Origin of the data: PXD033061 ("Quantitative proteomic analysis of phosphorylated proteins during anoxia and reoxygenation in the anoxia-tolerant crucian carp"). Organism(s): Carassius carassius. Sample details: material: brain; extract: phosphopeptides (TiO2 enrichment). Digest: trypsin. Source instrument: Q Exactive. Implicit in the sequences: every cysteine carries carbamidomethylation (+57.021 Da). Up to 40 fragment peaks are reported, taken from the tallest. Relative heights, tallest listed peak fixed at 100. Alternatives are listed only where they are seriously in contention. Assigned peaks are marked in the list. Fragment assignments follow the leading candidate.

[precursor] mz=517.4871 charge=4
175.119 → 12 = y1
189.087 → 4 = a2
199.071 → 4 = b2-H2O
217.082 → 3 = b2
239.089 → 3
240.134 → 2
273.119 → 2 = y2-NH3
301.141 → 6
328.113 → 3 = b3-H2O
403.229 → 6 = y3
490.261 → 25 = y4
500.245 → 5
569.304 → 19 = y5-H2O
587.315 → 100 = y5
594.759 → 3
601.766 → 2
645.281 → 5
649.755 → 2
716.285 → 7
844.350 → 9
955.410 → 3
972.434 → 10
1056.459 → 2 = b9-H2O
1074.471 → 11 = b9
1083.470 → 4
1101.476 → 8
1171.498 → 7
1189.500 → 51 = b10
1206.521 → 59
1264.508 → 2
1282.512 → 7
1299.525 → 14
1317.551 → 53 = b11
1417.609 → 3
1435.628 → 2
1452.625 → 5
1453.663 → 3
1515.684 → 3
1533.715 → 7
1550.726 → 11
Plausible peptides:
1. DTEKGREEEDQYPSLDR: almost certain
PTMs: none; Calculated mass: 2065.9189 Da; Precursor error: +0.2 ppm; Share of listed intensity explained: 61%; Neutral mass: 2065.919 Da